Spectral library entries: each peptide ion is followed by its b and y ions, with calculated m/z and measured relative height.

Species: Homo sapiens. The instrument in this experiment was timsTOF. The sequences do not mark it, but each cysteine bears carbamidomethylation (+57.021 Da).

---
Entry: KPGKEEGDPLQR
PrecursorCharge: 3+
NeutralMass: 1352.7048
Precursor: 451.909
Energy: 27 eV
peak_mz: [416.262, 513.314, 613.312, 628.341, 685.363, 814.405, 943.448]
y: [61.3, 100.0, 65.3, 66.7, 90.7, 66.7, 58.6]
annotation: ["y3", "y4", "y11++", "y5", "y6", "y7", "y8"]

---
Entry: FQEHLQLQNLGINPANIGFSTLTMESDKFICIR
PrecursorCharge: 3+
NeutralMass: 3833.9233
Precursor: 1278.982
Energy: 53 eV
peak_mz: [448.234, 561.318, 655.320, 768.402, 783.378, 807.405, 896.462, 952.966, 1024.521, 1038.540, 1292.649, 1590.813]
y: [54.0, 66.7, 46.0, 78.2, 49.4, 100.0, 62.1, 23.0, 93.1, 87.4, 83.9, 51.7]
annotation: ["y3", "y4", "b5", "b13++", "b6", "y13++", "b7", "y16++", "b8", "y8", "y23++", "y28++"]

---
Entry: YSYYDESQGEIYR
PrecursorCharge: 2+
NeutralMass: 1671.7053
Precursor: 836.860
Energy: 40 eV
peak_mz: [251.103, 338.182, 414.166, 451.266, 637.330, 692.256, 765.389, 821.299, 852.421, 908.331, 981.464, 1093.411, 1096.491, 1259.554, 1422.617]
y: [52.1, 51.5, 13.5, 53.2, 53.2, 61.4, 12.3, 15.2, 100.0, 25.1, 31.6, 32.7, 36.3, 53.8, 39.8]
annotation: ["b2", "y2", "b3", "y3", "y5", "b5", "y6", "b6", "y7", "b7", "y8", "b9", "y9", "y10", "y11"]

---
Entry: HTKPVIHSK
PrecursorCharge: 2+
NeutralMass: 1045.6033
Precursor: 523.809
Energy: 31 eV
peak_mz: [239.114, 367.209, 371.204, 484.288, 676.414, 680.409, 808.504, 813.473, 909.552]
y: [100.0, 64.6, 52.1, 49.0, 52.1, 85.4, 93.8, 69.8, 29.2]
annotation: ["b2", "b3", "y3", "y4", "b6", "y6", "y7", "b7", "y8"]

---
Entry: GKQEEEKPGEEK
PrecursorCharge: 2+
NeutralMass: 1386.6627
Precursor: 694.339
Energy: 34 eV
peak_mz: [443.225, 559.272, 572.267, 687.367, 816.410, 829.405, 945.452, 1074.495, 1202.554]
y: [29.2, 100.0, 26.5, 53.1, 55.8, 17.7, 17.7, 30.6, 38.1]
annotation: ["b4", "y5", "b5", "y6", "y7", "b7", "y8", "y9", "y10"]

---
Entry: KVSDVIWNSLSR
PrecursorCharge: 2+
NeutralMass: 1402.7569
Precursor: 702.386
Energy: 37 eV
peak_mz: [315.203, 375.235, 462.267, 529.298, 576.310, 642.382, 762.389, 828.461, 875.473, 942.504, 974.542, 1089.569, 1176.601, 1275.669]
y: [68.0, 100.0, 76.7, 76.7, 20.4, 92.2, 44.7, 22.3, 95.2, 10.7, 38.8, 65.0, 35.9, 31.1]
annotation: ["b3", "y3", "y4", "b5", "y5", "b6", "y6", "b7", "y7", "b8", "y8", "y9", "y10", "y11"]

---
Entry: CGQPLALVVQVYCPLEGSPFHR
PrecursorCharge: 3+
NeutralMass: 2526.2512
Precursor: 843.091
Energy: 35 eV
peak_mz: [346.118, 556.255, 556.299, 627.292, 643.331, 681.817, 700.353, 740.376, 839.444, 844.914, 938.513, 942.479, 950.991, 986.509, 1039.532, 1066.571, 1091.578, 1199.563, 1362.626]
y: [76.1, 22.2, 35.9, 20.5, 78.6, 61.5, 8.5, 25.6, 38.5, 90.6, 8.5, 32.5, 39.3, 37.6, 56.4, 100.0, 40.2, 53.0, 100.0]
annotation: ["b3", "b5", "y4", "b6", "y5", "y11++", "y6", "b7", "b8", "y14++", "b9", "y8", "y16++", "y17++", "y9", "b10", "y19++", "y10", "y11"]

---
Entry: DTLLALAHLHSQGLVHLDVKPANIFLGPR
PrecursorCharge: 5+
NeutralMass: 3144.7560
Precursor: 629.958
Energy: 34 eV
peak_mz: [329.193, 330.166, 351.719, 442.277, 443.250, 492.785, 589.346, 606.367, 702.430, 788.952, 816.473, 838.486, 887.510, 984.562, 1031.084, 1099.613, 1112.657, 1211.726]
y: [38.6, 57.7, 68.1, 41.1, 5.5, 100.0, 36.2, 34.4, 34.4, 33.1, 18.4, 30.1, 23.9, 30.7, 35.0, 35.0, 14.1, 38.0]
annotation: ["y3", "b3", "y6++", "y4", "b4", "y9++", "y5", "y11++", "y6", "y14++", "y7", "y15++", "y8", "y9", "y19++", "y20++", "y10", "y11"]

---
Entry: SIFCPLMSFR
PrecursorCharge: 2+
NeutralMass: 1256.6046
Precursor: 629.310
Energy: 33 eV
peak_mz: [348.192, 409.219, 508.222, 540.260, 653.344, 718.359, 750.397, 910.427, 1057.496]
y: [39.7, 47.8, 35.4, 42.2, 26.7, 6.2, 100.0, 75.1, 49.1]
annotation: ["b3", "y3", "b4", "y4", "y5", "b6", "y6", "y7", "y8"]

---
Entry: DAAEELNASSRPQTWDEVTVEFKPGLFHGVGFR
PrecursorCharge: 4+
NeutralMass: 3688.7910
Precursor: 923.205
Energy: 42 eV
peak_mz: [258.108, 387.151, 516.194, 629.278, 672.358, 743.321, 814.358, 845.957, 1050.977, 1086.584, 1144.523, 1161.089]
y: [72.5, 66.4, 33.6, 100.0, 55.7, 29.8, 29.8, 88.5, 46.6, 37.4, 51.9, 48.9]
annotation: ["b3", "b4", "b5", "b6", "y6", "b7", "b8", "y15++", "b19++", "y10", "b11", "y20++"]